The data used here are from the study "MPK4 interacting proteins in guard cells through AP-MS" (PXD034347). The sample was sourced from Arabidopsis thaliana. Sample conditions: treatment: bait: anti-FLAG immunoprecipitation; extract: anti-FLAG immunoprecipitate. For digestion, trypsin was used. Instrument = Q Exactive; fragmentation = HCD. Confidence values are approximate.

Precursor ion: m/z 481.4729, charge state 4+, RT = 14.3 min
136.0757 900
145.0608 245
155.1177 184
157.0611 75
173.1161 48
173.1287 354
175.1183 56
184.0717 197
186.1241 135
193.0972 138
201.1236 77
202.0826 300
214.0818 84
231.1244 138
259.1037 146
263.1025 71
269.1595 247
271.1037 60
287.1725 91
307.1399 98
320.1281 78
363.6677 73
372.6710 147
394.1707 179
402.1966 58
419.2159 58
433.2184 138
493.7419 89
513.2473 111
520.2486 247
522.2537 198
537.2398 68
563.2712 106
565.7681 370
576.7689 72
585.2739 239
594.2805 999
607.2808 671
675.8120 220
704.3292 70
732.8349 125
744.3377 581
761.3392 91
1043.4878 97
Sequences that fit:
1) GGSISGGGYGSGGGKHSSGGGSR [99%]
Calculated mass: 1921.8627 Da; Mass error: -0.1 ppm; Matched intensity: 79%; Backbone bonds with an ion: 14 of 22; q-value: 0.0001; Protein: Keratin, type II cytoskeletal 2 epidermal (KRT2, P35908); Residues: 581-603; Species: Homo sapiens; Measured neutral mass: 1921.862 Da; Residues whose order the peaks leave open: G1-S3, I4-S5, G13-K15, G19-S22
Explained peaks:
m/z 594.2805: y14^2
m/z 136.0757: imm Y
m/z 607.2808: y7
m/z 744.3377: y8
m/z 565.7681: y13^2
m/z 173.1287: int SI-CO
m/z 202.0826: b3
m/z 520.2486: y6
m/z 145.0608: int GS
m/z 585.2739: y14-H2O^2
m/z 675.8120: y15^2
m/z 522.2537: y12^2
m/z 184.0717: b3-H2O
m/z 372.6710: y8^2
m/z 259.1037: int SGGG
m/z 433.2184: y5
m/z 186.1241: int GK
m/z 732.8349: y17^2
m/z 513.2473: y12-H2O^2
m/z 1043.4878: y12
m/z 761.3392: y18^2
m/z 493.7419: y11^2
m/z 201.1236: int SI
m/z 363.6677: y8-H2O^2
m/z 704.3292: y16^2
m/z 402.1966: b5
m/z 175.1183: y1